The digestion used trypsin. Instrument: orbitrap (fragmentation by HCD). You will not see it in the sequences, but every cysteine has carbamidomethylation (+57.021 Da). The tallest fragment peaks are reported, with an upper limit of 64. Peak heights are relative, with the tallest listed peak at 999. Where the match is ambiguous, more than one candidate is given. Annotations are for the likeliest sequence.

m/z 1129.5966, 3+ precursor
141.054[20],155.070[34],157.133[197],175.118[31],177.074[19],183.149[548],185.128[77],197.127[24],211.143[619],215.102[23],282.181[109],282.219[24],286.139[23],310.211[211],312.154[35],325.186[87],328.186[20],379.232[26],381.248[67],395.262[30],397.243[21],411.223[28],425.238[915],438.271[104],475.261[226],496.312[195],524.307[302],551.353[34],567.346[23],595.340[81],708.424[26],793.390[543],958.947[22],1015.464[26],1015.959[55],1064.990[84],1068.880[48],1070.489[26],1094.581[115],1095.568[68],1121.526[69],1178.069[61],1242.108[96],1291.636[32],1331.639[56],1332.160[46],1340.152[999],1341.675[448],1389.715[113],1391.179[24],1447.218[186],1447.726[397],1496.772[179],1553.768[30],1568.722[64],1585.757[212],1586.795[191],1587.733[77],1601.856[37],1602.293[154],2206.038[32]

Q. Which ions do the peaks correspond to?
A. 175.118 (y1); 475.261 (y4); 1070.489 (y9); 1585.757 (y13); 793.390 (y13(2+)); 1015.464 (y17(2+)); 1064.990 (y18(2+)); 1121.526 (y19(2+)); 1178.069 (y20(2+)); 1242.108 (y21(2+)); 1291.636 (y22(2+)); 1340.152 (y23(2+)); 1389.715 (y24(2+)); 1447.218 (y25(2+)); 1496.772 (y26(2+)); 1601.856 (y28(2+)); 185.128 (b2); 282.181 (b3); 395.262 (b4); 708.424 (b7); 1568.722 (y13-17); 1331.639 (y23-17(2+)); 1447.726 (b26-18(2+)); 157.133 (a2); 310.211 (internal PIV); 312.154 (internal DVP); 325.186 (internal PVQ); 328.186 (internal IVD); 411.223 (internal VDVP); 425.238 (internal PIVD); 438.271 (internal PVQL); 524.307 (internal PIVDV); 551.353 (internal PVQLI); 1015.959 (y17(2+) 13C)

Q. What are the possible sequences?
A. AIPIVDVPVQLIVNSQDPYVRPYGYDQTAR
Assignment confidence: 99%
Other candidates: none close

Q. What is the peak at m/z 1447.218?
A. For m/z 1447.218, the assignment is y25(2+): the last 25 residues (DVPVQLIVNSQDPYVRPYGYDQTAR), charge 2+.

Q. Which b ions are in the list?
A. b2, b3, b4 and b7.

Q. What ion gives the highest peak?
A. That peak, m/z 1340.152, is y23(2+): the last 23 residues (PVQLIVNSQDPYVRPYGYDQTAR), charge 2+.